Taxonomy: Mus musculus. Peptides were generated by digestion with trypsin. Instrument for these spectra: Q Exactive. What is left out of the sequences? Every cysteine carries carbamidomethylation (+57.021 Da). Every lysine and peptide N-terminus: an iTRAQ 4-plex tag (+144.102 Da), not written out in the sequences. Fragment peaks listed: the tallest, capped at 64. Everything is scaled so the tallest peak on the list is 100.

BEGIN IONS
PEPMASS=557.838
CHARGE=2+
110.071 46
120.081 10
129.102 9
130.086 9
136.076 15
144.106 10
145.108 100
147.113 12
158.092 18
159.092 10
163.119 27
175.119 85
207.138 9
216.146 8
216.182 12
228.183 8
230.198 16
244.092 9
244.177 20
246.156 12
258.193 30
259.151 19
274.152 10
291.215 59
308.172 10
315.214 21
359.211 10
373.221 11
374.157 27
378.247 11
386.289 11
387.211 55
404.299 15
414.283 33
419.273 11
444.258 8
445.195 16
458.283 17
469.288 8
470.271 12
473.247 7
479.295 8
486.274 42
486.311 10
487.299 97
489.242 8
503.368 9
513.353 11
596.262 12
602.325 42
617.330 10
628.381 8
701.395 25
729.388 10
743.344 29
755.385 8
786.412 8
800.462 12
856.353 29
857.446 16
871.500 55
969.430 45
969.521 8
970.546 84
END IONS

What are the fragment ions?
[(175.119, "y1"), (246.156, "y2"), (487.299, "y4"), (602.325, "y5"), (701.395, "y6"), (800.462, "y7"), (871.500, "y8"), (244.177, "b1"), (315.214, "b2"), (414.283, "b3"), (513.353, "b4"), (628.381, "b5"), (158.092, "y1-NH3"), (469.288, "y4-H2O"), (470.271, "y4-NH3"), (216.182, "a1"), (386.289, "a3"), (145.108, "intact tag")]

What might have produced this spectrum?
VAVVN[Deamidated]QIAR, almost certain, 99%

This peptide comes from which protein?
Spectrin beta chain, non-erythrocytic 1 (Sptbn1, Q62261), residues 905 to 913.

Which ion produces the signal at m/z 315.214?
The annotation at m/z 315.214 is b2, which stands for the first 2 residues (VA), charge 1+.